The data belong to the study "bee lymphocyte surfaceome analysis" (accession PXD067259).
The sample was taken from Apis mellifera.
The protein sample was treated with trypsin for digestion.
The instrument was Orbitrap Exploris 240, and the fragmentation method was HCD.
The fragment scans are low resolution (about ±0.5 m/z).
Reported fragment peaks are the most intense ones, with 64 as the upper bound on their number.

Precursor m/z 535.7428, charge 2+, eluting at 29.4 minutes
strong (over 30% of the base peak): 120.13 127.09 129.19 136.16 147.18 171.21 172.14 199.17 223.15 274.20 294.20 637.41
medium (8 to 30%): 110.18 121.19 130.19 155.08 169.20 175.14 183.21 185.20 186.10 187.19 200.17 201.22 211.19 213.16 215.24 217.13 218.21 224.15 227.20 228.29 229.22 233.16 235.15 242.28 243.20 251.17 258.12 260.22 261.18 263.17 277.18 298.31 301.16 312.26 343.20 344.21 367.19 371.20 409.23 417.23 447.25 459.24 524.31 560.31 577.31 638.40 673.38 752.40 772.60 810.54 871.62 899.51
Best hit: GNFDLDDFK (confidence 99%)
Elemental formula: C48H67N11O17 | Mass error: -0.6 ppm | Protein match: Elongation factor 1-gamma (551211, A0A7M7IHB7) | Location: 276-284
Identified fragments: 120.13 [Imm-F], 129.19 [y1-H2O+], 147.18 [y1+], 155.08 [b2-NH3+], 277.18 [y2-NH3+], 294.20 [y2+], 301.16 [b3-H2O+], 409.23 [y3+], 417.23 [b4-NH3+], 524.31 [y4+], 637.41 [y5+], 638.40 [y5+ isotope], 752.40 [y6+], 899.51 [y7+]